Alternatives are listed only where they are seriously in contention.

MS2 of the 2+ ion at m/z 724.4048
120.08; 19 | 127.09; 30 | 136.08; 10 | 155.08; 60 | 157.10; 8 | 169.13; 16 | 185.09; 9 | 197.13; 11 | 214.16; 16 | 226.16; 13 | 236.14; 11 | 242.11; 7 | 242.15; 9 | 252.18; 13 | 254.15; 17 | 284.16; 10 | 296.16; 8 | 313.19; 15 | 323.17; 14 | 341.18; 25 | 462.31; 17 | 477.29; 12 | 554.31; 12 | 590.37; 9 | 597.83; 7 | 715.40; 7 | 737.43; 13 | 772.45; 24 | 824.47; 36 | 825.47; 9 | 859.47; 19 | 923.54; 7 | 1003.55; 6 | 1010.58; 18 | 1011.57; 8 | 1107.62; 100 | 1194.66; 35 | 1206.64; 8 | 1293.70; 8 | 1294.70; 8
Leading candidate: GPVSPSVSFQPLAR(+6.02)
ID confidence: almost certain
PTMs: a heavy SILAC label on R14
Theoretical neutral mass: 1446.7926 Da
Share of listed intensity explained: 80%
Backbone bonds with an ion: 10 of 13
Protein match: Mitochondrial antiviral-signaling protein (MAVS, Q7Z434)
Position in protein: 219-232
Order not fixed by the main ion series: G1-P2, P11-L12, A13-R14
Assigned peaks:
1107.62: y10
155.08: b2
824.47: y7
1194.66: y11
127.09: a2
341.18: b4
120.08: immonium F
1010.58: y9
462.31: y4
254.15: b3
169.13: PV-CO internal
313.19: a4
323.17: b4-H2O
252.18: y2
226.16: a3
737.43: y6
554.31: y10++
197.13: PV internal
236.14: b3-H2O
284.16: PVS internal
185.09: SP internal
590.37: y5
157.10: SP-CO internal
1294.70: y12 M+1
1293.70: y12
597.83: y11++
715.40: precursor-H2O++
923.54: y8

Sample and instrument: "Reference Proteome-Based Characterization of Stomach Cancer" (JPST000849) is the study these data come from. The origin of the sample is Homo sapiens. The sample: strain: MKN-45; material: cells; health: stomach cancer; fraction: fraction 7. Digestion: trypsin. Spectra were recorded on Q Exactive using HCD fragmentation.